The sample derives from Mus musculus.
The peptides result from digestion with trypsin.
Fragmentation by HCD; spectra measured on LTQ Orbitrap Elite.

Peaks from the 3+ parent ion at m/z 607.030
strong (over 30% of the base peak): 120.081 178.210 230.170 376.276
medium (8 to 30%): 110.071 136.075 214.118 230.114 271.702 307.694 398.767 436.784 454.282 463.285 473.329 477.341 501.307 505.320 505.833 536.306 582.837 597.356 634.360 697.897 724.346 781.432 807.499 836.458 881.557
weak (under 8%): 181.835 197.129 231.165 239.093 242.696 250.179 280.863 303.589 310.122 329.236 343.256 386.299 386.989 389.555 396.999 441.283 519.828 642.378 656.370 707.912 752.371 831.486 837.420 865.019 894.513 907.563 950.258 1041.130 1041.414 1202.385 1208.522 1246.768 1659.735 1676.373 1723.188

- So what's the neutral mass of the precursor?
  Subtract 1.00728 from the m/z and multiply the result by 3: 1818.068 Da.

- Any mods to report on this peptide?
  Yes. The peptide carries the following: a TMT 6/10/11-plex tag on the N-terminus and a TMT 6/10/11-plex tag on K11.

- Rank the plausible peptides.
  - (tmt)-IRDPLTLFEEK(tmt), 99%

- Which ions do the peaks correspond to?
  m/z 376.276: y1+
m/z 120.081: F immonium
m/z 230.170: intact tag
m/z 634.360: y3+
m/z 781.432: y4+
m/z 597.356: b3-NH3+
m/z 307.694: b3++
m/z 505.320: y2+
m/z 807.499: b5-NH3+
m/z 454.282: b6-H2O++
m/z 463.285: b6++
m/z 519.828: b7++
m/z 907.563: b6-H2O+
m/z 250.179: b2++
m/z 894.513: y5+
m/z 343.256: b1+

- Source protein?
  Glutamate--cysteine ligase catalytic subunit (Gclc, P97494), residues 376 to 386.